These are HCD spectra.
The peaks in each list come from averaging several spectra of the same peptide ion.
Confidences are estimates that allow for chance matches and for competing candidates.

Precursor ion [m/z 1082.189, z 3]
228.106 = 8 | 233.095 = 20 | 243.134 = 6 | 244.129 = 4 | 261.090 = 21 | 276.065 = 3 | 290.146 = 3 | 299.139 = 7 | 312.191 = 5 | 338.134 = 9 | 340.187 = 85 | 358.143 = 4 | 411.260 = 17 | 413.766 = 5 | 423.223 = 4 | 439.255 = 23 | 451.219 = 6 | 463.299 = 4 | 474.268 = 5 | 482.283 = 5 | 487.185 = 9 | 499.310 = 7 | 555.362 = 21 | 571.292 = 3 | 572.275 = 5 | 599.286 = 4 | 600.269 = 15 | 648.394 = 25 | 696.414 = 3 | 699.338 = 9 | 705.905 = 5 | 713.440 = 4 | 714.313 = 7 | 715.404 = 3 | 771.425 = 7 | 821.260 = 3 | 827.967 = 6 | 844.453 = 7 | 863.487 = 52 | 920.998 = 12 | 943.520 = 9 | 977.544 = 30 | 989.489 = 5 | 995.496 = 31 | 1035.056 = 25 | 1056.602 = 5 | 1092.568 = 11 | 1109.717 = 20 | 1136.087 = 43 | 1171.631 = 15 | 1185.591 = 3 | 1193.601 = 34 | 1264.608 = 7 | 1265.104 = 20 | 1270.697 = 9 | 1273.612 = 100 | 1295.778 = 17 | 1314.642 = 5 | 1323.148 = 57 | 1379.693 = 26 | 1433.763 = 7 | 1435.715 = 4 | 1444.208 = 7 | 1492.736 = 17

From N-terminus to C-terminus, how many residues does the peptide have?
29 residues.

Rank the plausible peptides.
MEPELVC[Carbamidomethyl]DSDDLDALMDADALVITLPARR
ID confidence: secure
Other possibilities: -

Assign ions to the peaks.
233.095,a2
243.134,internal-EL
261.090,b2
276.065,internal-C[Carbamidomethyl]D
312.191,internal-TLP
340.187,internal-PEL
358.143,b3
413.766,y7^2
439.255,internal-PELV
463.299,y8^2
482.283,y4-NH3
487.185,b4
499.310,y4
555.362,y10^2
572.275,a5
599.286,internal-PELVC[Carbamidomethyl]
600.269,b5
648.394,y12^2
696.414,y6-NH3
699.338,b6
705.905,y13^2
713.440,y6
714.313,internal-PELVC[Carbamidomethyl]D
771.425,y14^2
827.967,y15^2
863.487,y16^2
920.998,y17^2
977.544,y18^2
995.496,y27^3
1035.056,y19^2
1092.568,y20^2
1109.717,y10
1136.087,y21^2
1193.601,y22^2
1264.608,y23-H2O^2
1265.104,y23-NH3^2
1273.612,y23^2
1295.778,y12
1314.642,y24-NH3^2
1323.148,y24^2
1379.693,y25^2
1444.208,y26^2
1492.736,y27^2